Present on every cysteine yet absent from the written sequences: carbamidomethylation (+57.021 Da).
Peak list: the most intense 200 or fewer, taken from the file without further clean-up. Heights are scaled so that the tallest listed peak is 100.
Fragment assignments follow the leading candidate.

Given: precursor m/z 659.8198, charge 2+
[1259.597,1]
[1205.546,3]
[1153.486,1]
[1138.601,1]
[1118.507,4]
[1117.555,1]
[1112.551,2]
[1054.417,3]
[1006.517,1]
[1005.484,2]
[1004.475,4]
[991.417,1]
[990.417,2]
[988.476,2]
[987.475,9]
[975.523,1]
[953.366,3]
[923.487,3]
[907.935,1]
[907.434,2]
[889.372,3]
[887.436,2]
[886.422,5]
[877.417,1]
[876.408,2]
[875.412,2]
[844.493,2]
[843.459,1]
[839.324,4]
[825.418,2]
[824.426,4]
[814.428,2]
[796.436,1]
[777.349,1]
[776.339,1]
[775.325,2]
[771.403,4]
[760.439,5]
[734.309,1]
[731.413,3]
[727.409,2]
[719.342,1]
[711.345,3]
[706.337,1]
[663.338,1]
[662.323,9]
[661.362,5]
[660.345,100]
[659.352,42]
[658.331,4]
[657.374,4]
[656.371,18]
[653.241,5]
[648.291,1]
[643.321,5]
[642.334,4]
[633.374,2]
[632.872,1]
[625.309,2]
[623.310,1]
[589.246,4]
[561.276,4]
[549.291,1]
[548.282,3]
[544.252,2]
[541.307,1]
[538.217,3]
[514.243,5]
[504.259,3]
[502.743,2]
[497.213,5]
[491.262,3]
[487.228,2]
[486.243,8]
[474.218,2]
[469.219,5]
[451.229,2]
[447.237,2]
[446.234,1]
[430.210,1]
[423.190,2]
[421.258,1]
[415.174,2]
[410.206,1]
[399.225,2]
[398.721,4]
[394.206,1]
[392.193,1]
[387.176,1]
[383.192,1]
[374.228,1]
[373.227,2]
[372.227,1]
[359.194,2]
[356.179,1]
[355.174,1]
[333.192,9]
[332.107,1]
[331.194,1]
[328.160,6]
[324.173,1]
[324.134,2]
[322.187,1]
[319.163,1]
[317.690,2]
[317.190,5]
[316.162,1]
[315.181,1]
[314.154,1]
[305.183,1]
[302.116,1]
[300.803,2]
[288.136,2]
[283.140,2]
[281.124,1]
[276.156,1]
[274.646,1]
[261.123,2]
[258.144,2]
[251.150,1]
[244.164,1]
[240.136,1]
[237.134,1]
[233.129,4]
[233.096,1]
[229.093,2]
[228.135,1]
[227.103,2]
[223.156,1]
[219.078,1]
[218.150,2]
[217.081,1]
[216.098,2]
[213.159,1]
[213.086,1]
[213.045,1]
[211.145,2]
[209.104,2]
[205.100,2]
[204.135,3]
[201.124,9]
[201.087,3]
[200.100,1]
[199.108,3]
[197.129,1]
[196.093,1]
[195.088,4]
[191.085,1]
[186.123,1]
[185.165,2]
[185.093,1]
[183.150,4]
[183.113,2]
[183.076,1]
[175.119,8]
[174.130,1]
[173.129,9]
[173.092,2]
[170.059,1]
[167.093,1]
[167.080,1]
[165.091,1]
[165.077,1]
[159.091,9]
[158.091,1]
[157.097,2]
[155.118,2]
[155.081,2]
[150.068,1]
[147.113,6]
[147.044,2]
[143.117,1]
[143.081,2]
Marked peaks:
- y1-NH3, 158.09
- a2, 173.13
- a2 isotope, 174.13
- y1, 175.12
- b2-H2O, 183.11
- b2, 201.12
- b3-H2O, 314.15
- y3, 317.19
- int TN[+0.9840]D, 332.11
- y4, 446.23
- y5-H2O, 541.31
- y6, 656.37
- y6 isotope, 657.37
- y7, 771.40
- y8, 886.42
- y9, 987.48
- y9 isotope, 988.48
- y10, 1118.51
- y11, 1205.55
Potential peptides:
1) LSMTN[+0.9840]DPLEAAR (confident, 99%)
Modified residues: deamidation on N5
Formula: C54H91N15O21S
Calculated monoisotopic mass: 1317.6235 Da
Mass error: +1.2 ppm
Backbone bonds with an ion: 9 of 11
From protein: Ornithine transcarbamylase, mitochondrial (Otc, P00481)
Position in protein: 244-255
Stretches of unproven order: P7-L8

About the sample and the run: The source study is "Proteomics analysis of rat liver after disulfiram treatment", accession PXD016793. Origin (species): Rattus norvegicus. The peptides come from proteins digested with trypsin. The mass spectrometer used was Q Exactive, with HCD as the fragmentation method.